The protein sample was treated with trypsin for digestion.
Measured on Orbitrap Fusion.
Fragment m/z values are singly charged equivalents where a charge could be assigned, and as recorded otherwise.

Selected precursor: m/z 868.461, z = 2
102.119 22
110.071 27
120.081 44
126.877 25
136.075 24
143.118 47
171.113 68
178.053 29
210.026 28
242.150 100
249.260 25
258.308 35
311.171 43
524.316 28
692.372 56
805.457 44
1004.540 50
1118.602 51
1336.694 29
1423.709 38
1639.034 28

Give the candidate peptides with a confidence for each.
AVAASAFNAQIFEQLR
Confidence: 99%

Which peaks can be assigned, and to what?
120.081	imm. F
143.118	a2
171.113	b2
242.150	b3
692.372	y5
805.457	y6
1004.540	y8
1118.602	y9
1336.694	y11
1423.709	y12

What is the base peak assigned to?
The ion at m/z 242.150 is b3, corresponding to the first 3 residues (AVA), charge 1+.